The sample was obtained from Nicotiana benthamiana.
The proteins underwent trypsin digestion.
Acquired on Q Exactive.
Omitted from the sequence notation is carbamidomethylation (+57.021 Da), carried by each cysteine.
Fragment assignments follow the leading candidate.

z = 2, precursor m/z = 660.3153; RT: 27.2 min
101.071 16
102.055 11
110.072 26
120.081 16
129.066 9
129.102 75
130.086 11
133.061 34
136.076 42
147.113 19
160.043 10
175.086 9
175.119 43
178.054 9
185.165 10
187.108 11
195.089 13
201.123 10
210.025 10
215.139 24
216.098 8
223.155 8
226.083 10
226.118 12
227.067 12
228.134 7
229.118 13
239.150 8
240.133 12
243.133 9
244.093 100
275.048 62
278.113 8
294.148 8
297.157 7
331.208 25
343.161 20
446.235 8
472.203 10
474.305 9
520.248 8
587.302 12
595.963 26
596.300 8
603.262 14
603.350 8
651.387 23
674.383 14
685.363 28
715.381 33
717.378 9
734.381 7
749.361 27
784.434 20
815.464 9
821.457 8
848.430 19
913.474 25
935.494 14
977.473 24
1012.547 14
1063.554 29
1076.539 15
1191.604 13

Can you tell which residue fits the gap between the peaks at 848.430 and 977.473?
For a gap of 129.043, the match is glutamate (E), with residue mass 129.043.

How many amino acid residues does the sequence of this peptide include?
Length: 12 residues.

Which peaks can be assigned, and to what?
y1 175.119
y3 331.208
y4 446.235
y7 749.361
y8 848.430
y9 977.473
y10 1076.539
b2 244.093
b3 343.161
b4 472.203
y7-CH4SO 685.363
y8-CH4SO 784.434
y9-CH4SO 913.474
y10-CH4SO 1012.547
b2-H2O 226.083
b2-NH3 227.067
a2 216.098
imm Q 101.071
imm E 102.055

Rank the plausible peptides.
DQVEVGM[Oxidation]VDGVR
Reliability: confident
Other possibilities: none in contention

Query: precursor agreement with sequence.
The calculated m/z equals 660.3166; accordingly, the error equals -2.0 ppm.